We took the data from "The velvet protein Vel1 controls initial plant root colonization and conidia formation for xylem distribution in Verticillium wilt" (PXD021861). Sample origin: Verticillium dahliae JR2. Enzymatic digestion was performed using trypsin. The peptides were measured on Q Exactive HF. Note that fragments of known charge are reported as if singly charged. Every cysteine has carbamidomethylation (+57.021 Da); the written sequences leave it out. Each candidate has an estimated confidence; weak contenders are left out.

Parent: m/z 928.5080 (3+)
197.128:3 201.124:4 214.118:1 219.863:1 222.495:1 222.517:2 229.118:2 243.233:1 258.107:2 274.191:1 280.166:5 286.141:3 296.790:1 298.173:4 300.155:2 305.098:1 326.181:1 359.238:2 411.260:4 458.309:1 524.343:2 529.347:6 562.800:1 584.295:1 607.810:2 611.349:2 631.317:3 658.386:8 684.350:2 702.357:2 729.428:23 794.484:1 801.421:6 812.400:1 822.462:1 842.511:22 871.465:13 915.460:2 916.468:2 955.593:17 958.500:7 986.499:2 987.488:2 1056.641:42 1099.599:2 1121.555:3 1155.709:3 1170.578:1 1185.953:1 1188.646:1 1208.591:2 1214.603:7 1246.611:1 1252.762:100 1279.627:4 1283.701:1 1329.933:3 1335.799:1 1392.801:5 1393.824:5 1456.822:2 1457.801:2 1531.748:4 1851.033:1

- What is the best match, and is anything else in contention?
  1. GTGKWTAVNALDLGM(ox)PVTLIAEAVLAR (0.99)

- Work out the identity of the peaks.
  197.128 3 internal PV
201.124 4 internal VT
214.118 1 internal VN
219.863 1 ?
222.495 1 ?
222.517 2 ?
229.118 2 internal LD
243.233 1 ?
258.107 2 ?
274.191 1 ?
280.166 5 internal PVT-H2O
286.141 3 internal DLG
296.790 1 ?
298.173 4 internal PVT
300.155 2 internal ALD
305.098 1 ?
326.181 1 b4-H2O+
359.238 2 y3+
411.260 4 internal PVTL
458.309 1 y4+
524.343 2 internal PVTLI
529.347 6 y5+
562.800 1 ?
584.295 1 ?
607.810 2 b12++
611.349 2 ?
631.317 3 b6+
658.386 8 y6+
684.350 2 b7-H2O+
702.357 2 b7+
729.428 23 y7+
794.484 1 ?
801.421 6 b8+
812.400 1 ?
822.462 1 ?
842.511 22 y8+
871.465 13 ?
915.460 2 b9+
916.468 2 ?
955.593 17 y9+
958.500 7 ?
986.499 2 b10+
987.488 2 ?
1056.641 42 y10+
1099.599 2 b11+
1121.555 3 ?
1155.709 3 y11+
1170.578 1 ?
1185.953 1 ?
1188.646 1 ?
1208.591 2 ?
1214.603 7 b12+
1246.611 1 ?
1252.762 100 y12+
1279.627 4 ?
1283.701 1 ?
1329.933 3 ?
1335.799 1 y13-CH4SO+
1392.801 5 ?
1393.824 5 ?
1456.822 2 y14+
1457.801 2 ?
1531.748 4 b15+
1851.033 1 y18-H2O+